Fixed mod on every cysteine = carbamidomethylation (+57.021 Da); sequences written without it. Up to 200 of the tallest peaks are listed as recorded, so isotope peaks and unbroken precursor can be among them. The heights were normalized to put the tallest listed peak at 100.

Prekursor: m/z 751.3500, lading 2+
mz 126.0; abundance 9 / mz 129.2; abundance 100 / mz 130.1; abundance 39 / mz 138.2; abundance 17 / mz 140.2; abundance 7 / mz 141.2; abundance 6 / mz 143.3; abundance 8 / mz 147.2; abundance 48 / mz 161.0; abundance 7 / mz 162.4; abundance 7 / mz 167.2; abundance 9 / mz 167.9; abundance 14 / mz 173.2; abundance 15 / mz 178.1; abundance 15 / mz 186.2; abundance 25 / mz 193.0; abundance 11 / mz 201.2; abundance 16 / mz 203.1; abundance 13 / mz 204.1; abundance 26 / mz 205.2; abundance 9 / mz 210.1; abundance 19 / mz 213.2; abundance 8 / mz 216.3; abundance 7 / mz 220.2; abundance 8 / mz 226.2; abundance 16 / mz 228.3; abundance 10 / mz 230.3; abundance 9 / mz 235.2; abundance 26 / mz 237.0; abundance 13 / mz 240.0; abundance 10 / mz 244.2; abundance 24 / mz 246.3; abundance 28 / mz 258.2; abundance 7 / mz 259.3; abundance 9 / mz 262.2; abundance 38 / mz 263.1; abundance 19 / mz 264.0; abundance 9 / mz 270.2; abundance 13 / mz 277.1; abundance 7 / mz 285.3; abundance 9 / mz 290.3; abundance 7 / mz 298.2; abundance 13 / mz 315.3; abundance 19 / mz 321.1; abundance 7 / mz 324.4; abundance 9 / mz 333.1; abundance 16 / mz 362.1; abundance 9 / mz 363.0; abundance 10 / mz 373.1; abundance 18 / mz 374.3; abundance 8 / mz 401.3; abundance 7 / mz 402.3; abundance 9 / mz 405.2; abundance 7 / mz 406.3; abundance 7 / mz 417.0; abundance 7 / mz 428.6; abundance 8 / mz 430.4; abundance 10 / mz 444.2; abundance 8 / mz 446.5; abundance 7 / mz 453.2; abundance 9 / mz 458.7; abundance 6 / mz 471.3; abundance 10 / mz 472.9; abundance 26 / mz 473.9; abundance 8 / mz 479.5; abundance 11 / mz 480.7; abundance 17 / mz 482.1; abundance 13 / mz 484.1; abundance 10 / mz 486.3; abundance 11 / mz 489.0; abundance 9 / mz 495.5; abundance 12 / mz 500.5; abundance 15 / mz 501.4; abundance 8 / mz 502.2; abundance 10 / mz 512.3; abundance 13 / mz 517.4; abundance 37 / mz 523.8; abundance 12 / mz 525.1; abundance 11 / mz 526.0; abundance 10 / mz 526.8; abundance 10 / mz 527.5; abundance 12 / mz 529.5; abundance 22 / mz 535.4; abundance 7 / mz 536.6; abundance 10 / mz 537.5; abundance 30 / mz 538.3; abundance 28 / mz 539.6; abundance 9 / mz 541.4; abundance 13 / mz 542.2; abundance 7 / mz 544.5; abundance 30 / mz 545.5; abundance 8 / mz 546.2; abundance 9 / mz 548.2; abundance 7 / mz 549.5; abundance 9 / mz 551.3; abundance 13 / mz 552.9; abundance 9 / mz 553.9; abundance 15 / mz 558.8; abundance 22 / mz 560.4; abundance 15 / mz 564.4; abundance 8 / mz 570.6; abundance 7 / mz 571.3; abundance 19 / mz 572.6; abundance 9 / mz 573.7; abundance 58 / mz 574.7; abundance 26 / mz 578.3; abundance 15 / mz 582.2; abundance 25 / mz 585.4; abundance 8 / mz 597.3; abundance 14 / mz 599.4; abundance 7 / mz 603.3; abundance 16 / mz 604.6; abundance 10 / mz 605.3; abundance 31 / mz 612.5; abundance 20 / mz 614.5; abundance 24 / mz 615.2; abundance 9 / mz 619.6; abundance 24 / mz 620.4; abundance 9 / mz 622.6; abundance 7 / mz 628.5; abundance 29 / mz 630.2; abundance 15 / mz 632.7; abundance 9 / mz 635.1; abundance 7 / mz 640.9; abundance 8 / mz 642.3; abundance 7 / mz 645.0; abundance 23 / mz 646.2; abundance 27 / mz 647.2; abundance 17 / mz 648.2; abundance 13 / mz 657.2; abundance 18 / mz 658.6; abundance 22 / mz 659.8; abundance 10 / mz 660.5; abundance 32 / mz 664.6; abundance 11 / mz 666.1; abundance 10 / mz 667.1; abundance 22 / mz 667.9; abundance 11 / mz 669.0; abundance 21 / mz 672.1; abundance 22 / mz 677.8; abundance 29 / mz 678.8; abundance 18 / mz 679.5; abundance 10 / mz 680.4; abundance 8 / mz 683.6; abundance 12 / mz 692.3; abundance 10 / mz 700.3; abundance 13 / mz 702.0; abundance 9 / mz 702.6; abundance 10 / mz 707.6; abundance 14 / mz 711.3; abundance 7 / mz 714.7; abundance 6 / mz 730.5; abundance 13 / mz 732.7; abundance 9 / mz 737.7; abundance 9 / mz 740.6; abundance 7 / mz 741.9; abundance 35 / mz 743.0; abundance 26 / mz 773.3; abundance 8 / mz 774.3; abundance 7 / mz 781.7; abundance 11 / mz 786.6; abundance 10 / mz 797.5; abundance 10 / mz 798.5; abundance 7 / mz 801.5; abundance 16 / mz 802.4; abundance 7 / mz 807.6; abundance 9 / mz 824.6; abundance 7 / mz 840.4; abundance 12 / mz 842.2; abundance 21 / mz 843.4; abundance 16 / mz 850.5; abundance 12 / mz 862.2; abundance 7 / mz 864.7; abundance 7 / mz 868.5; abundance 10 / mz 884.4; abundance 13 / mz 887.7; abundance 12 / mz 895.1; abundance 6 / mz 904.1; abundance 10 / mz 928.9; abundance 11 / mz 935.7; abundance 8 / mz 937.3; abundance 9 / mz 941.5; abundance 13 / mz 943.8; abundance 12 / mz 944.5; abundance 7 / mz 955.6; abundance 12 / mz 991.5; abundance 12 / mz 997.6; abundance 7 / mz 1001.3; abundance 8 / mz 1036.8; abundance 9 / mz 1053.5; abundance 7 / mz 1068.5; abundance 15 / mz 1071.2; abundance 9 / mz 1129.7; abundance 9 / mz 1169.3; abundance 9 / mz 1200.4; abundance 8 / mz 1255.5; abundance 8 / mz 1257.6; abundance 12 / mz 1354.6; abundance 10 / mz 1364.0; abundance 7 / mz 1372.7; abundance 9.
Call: M(+15.99)ETLNGPAGGGAPDAK (65%)
Measured neutral mass: 1500.685 Da
Fragment ions: 129.2: y1-H2O, 147.2: y1, 277.1: b2, 333.1: y3, 430.4: y4, 605.3: b5, 615.2: y7, 741.9: parent-H2O++, 840.4: y10, 944.5: b10, 1001.3: b11, 1354.6: y15

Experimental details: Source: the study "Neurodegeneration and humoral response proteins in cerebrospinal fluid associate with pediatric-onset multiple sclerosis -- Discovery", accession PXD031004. The biological source of the sample is Homo sapiens. Sample conditions: material: cerebrospinal fluid; time: first demyelinating attack. Protease: trypsin. Tandem mass spectra were obtained on Orbitrap Fusion. Fragment masses are of low resolution, good to about 0.5 m/z.